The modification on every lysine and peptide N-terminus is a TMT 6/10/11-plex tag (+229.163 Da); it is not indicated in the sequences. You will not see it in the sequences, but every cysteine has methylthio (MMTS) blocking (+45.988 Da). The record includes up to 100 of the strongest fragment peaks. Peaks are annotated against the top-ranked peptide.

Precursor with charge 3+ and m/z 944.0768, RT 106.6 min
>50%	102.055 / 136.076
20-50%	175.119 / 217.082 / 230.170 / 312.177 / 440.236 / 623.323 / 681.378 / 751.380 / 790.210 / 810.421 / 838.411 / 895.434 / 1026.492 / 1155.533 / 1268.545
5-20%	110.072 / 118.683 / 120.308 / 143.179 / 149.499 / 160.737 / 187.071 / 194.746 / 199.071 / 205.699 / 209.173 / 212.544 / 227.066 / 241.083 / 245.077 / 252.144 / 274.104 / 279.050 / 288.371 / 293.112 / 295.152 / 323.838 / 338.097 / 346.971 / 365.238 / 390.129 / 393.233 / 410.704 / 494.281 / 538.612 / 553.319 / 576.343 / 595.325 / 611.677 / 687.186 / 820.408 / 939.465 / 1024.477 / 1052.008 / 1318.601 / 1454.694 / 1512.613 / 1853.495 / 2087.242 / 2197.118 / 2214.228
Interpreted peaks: 175.12 -> y(1) +R, 312.18 -> y(2) +H, 440.24 -> y(3) +Q, 553.32 -> y(4) +L, 681.38 -> y(5) +Q, 810.42 -> y(6) +E, 939.47 -> y(7) +E, 1026.49 -> y(8) +S, 1155.53 -> y(9) +E, 1318.60 -> y(10) +Y, 393.23 -> b(1) +Y, 494.28 -> b(2) +T, 623.32 -> b(3) +E, 751.38 -> b(4) +Q, 838.41 -> b(5) +S, 895.43 -> b(6) +G, 1024.48 -> b(7) +E, 1268.55 -> b(9) +ED, 1512.61 -> b(11) +ED, 295.15 -> y(2)-NH3, 820.41 -> b(5)-H2O, 365.24 -> a(1), 595.33 -> a(3), 187.07 -> internal GE, 199.07 -> internal ES-H2O, 217.08 -> internal ES, 227.07 -> internal ED-H2O, 245.08 -> internal ED, 274.10 -> internal SGE, 293.11 -> internal YE, 102.06 -> imm. E, 110.07 -> imm. H, 136.08 -> imm. Y, 230.17 -> intact tag
Top hit: YTEQSGEEDEDYESEEQLQHR
Probability: 0.99
Also possible: none close
PTMs: only the fixed ones | Formula: C114[13C]4H173N30[15N]O50 | Error: +1.2 ppm | Protein's organism: Oryctolagus cuniculus | Order not shown by the fragments: E8-D9, E10-D11

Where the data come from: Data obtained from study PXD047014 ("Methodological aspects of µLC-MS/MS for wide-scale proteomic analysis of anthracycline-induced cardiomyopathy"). organism=Oryctolagus cuniculus. The sample: strain: New Zealand White; material: left ventricular myocardium; tmt channels: daunorubicin-treated and saline control, 3 animals each. Digest: trypsin. Peptides were fragmented with HCD and the spectra were recorded on Q Exactive.